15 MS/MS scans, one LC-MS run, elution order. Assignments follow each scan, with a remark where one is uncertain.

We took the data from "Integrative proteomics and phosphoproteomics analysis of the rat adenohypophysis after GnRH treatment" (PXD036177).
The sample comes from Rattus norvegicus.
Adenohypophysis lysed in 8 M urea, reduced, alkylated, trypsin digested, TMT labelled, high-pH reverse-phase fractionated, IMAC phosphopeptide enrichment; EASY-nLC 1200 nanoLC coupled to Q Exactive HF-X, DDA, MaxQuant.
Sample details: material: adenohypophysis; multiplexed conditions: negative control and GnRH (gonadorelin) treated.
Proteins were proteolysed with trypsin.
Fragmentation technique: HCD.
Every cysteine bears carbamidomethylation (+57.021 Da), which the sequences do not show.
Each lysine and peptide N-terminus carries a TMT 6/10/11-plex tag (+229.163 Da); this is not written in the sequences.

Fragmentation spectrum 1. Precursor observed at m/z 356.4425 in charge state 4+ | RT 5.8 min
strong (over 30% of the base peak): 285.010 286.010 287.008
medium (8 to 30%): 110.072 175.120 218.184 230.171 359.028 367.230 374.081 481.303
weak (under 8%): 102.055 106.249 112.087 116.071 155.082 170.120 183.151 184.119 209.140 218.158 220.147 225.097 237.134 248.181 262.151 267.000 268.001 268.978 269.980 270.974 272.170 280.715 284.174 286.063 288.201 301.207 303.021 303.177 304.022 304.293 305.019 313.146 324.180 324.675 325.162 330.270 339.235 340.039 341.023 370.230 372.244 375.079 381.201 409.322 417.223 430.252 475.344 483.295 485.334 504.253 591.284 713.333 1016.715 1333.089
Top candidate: no reliable match
Observed mass: 1421.741 Da

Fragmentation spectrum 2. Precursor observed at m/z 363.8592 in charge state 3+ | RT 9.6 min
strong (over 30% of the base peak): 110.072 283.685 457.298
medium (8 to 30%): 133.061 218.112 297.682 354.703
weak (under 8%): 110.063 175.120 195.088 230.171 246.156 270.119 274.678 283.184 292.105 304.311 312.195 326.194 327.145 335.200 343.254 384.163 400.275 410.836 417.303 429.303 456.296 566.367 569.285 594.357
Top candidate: no reliable match
Observed mass: 1088.556 Da

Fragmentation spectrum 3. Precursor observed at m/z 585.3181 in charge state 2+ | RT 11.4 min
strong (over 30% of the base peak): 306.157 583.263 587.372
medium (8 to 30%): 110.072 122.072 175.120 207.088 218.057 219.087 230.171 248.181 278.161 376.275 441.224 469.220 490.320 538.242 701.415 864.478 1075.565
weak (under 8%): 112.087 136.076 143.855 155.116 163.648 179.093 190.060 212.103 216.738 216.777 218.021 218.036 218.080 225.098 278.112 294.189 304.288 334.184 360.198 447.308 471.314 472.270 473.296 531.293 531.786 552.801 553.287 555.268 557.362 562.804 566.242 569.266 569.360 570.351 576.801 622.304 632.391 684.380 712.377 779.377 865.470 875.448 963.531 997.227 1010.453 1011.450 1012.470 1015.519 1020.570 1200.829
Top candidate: unidentified
Observed mass: 1168.622 Da

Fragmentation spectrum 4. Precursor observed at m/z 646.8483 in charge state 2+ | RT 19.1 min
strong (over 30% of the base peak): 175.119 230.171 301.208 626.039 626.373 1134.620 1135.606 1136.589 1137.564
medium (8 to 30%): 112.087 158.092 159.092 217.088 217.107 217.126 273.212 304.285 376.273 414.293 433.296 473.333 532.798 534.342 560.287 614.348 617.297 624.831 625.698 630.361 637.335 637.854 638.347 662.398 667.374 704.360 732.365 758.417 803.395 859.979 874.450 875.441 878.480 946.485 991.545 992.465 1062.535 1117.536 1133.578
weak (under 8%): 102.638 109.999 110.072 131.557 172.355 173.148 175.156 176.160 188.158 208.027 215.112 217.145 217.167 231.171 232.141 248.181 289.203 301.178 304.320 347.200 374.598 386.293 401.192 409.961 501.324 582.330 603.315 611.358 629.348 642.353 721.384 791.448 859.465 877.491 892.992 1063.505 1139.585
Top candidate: AAACTLETAR
Confidence: 0.55
Not ruled out: none
Observed mass: 1291.682 Da
Ions assigned: cleaved tag = 230.171, b1 = 301.208, y1 = 175.119, a1 = 273.212, b5 = 704.360, b7 = 946.485, immonium R-NH3 = 112.087, y1-NH3 = 158.092, b4 = 603.315, y3 = 347.200
Likely interfering peptide: AISEQTGK [z=2] - y1 = 376.273, b2 = 414.293, y2 = 433.296, b3 = 501.324, y3 = 534.342, y5 = 791.448, y6 = 878.480

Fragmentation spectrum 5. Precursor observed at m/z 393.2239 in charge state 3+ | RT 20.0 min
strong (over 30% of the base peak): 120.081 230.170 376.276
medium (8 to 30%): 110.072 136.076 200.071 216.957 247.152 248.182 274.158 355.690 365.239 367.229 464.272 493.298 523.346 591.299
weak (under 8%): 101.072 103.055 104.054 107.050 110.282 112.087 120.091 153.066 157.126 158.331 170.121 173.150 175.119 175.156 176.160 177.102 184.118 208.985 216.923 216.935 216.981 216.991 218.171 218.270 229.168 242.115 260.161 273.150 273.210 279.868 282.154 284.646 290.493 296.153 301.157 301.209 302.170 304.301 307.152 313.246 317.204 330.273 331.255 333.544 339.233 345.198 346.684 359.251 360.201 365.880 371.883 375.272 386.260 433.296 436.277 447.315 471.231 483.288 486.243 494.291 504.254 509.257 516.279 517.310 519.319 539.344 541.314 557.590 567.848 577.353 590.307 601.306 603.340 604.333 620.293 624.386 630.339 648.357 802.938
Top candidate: no confident match
Observed mass: 1176.650 Da

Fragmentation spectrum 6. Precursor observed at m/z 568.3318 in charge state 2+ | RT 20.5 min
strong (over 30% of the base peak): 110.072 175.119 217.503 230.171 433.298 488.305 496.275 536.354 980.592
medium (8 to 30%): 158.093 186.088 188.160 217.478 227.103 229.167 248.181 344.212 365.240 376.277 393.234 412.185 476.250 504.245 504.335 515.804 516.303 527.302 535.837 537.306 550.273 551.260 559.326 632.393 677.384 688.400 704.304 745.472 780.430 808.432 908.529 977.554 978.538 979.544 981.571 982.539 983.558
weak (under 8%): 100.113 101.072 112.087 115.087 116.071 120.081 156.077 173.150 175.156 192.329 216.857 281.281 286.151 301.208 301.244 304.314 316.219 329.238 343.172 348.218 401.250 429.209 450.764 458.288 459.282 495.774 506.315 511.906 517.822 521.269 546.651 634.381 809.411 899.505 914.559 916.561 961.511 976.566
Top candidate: unassigned
Observed mass: 1134.649 Da

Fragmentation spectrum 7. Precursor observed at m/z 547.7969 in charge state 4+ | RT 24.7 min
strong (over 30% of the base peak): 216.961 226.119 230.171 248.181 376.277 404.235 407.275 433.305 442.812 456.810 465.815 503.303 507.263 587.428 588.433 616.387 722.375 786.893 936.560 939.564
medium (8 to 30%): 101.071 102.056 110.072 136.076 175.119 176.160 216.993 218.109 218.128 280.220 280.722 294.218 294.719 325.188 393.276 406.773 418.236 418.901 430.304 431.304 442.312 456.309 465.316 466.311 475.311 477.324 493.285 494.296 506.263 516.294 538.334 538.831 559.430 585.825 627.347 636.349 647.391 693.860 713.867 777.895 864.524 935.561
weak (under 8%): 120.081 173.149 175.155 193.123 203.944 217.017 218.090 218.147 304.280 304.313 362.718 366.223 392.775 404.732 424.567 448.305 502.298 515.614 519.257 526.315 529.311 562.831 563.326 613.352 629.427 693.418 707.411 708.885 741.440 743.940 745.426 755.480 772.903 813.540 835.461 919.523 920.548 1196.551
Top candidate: unidentified
Observed mass: 2187.158 Da

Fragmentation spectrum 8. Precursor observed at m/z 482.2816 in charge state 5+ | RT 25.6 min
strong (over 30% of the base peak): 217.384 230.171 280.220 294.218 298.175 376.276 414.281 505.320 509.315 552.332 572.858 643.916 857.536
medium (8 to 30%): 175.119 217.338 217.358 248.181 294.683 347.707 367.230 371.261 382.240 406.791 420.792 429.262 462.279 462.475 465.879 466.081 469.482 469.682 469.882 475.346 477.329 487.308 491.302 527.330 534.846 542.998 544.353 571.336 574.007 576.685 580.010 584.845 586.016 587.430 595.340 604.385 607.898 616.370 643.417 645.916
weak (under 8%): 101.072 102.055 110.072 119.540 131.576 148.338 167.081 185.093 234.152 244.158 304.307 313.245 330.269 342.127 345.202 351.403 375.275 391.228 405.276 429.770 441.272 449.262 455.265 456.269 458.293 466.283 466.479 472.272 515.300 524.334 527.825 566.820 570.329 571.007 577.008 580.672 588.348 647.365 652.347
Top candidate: no confident match
Observed mass: 2406.372 Da

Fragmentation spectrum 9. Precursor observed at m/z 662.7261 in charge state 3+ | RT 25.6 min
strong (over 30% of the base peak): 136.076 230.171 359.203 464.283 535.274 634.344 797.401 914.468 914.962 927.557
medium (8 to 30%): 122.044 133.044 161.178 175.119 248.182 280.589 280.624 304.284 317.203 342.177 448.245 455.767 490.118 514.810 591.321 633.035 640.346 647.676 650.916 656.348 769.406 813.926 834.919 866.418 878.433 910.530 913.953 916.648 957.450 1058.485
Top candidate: unidentified
Observed mass: 1985.156 Da
Some peaks fit a peptide that may have been co-isolated: SMSVYCTPNKPSR [z=3] - y1 = 175.119, y3 = 359.203, b2 = 448.245, b3 = 535.274, b4 = 634.344, b5 = 797.401, y6 = 927.557, b7 = 1058.485

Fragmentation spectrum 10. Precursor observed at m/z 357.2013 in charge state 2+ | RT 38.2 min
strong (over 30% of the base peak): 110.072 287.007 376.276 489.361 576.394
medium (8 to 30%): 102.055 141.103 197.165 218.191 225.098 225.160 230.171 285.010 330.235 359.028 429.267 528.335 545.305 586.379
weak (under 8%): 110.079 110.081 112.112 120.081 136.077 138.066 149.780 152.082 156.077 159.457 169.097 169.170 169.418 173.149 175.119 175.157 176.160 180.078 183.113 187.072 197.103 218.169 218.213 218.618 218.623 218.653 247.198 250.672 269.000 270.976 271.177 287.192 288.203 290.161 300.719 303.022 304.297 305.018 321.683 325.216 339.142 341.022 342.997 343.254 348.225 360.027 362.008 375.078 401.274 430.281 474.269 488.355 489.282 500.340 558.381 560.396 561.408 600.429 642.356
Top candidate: unknown
Observed mass: 712.388 Da

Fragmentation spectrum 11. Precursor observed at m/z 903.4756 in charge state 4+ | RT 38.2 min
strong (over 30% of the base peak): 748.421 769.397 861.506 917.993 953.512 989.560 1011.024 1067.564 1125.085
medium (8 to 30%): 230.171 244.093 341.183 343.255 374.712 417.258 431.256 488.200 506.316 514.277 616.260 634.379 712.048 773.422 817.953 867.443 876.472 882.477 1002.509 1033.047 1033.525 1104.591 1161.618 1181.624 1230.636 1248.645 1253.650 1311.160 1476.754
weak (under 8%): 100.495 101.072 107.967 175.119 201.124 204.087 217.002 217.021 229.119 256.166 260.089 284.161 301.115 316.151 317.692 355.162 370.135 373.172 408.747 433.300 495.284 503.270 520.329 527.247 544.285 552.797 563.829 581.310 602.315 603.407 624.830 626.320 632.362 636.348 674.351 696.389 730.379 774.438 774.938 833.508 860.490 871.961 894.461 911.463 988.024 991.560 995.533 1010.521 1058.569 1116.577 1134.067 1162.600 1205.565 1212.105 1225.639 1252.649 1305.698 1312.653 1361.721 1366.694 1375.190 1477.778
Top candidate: not identified
Observed mass: 3609.873 Da

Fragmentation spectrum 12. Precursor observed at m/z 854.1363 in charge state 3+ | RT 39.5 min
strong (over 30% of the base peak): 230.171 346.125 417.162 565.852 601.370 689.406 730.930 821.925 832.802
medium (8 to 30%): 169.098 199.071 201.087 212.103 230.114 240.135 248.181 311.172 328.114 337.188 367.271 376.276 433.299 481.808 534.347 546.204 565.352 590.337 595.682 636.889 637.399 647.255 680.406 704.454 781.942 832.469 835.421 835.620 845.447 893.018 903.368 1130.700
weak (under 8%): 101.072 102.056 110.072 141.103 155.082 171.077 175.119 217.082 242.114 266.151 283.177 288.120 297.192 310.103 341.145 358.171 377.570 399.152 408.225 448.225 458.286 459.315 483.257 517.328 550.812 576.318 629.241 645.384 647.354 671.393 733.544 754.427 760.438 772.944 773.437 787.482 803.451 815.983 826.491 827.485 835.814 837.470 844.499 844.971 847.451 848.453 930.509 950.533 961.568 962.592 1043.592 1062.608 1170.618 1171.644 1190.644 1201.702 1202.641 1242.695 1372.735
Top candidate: none found
Observed mass: 2559.387 Da

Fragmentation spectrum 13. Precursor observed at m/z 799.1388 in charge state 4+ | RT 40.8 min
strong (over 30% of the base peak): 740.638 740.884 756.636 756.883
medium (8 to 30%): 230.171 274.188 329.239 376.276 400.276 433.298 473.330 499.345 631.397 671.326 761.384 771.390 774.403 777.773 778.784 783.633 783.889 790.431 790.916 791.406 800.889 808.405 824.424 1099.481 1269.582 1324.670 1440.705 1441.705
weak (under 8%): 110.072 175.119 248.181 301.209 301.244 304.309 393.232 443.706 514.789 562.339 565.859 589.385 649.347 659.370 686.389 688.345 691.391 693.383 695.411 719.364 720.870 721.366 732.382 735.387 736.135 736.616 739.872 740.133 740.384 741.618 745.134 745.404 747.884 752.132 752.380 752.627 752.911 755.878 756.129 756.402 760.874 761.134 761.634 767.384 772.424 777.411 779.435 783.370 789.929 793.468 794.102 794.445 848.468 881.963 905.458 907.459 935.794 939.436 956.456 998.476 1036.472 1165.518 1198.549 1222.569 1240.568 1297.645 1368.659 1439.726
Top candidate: not identified
Observed mass: 3192.526 Da
Some peaks fit a peptide that may have been co-isolated: VAVCDMMEGK [z=2] - y1 = 376.276, b2 = 400.276, y2 = 433.298, b3 = 499.345, y3 = 562.339, b4 = 659.370, y4 = 693.383, b5 = 774.403, y5 = 824.424, y7 = 1099.481, b8 = 1165.518, y8 = 1198.549, y9 = 1269.582

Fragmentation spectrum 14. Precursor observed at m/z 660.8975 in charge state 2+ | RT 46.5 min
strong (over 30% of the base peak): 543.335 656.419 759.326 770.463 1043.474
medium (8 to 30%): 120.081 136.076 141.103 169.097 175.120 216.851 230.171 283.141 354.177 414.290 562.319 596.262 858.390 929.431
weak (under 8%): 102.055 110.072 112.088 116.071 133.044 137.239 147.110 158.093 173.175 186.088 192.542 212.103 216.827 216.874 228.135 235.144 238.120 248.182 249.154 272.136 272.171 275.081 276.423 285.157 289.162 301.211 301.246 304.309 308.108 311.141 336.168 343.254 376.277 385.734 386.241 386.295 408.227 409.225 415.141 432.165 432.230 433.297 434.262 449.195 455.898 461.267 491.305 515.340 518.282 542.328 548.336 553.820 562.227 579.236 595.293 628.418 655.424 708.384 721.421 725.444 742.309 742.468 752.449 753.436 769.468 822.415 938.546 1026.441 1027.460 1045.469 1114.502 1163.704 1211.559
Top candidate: unidentified
Observed mass: 1319.780 Da
Some peaks fit a peptide that may have been co-isolated: AIELNPANAVYFCNR [z=3] - y1 = 175.120, y2 = 289.162, b2 = 414.290, y3 = 449.195, b3 = 543.335, y4 = 596.262, b4 = 656.419, y5 = 759.326, b5 = 770.463, y6 = 858.390, y7 = 929.431, b7 = 938.546, y8 = 1043.474, y9 = 1114.502, y10 = 1211.559

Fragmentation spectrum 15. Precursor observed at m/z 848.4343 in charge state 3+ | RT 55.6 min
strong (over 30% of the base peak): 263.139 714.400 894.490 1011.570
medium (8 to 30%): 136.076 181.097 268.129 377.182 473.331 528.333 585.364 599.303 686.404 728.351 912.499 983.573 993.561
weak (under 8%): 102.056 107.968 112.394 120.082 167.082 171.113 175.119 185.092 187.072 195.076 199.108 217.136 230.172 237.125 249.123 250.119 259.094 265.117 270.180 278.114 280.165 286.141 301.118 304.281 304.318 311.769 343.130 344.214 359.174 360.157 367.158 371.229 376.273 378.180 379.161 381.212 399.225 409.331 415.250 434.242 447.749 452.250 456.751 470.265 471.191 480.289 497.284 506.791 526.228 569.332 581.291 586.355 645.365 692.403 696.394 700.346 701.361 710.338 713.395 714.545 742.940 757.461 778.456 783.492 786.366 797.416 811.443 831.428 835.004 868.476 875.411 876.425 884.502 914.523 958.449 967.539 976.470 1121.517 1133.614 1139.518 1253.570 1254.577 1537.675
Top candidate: unknown
Observed mass: 2542.281 Da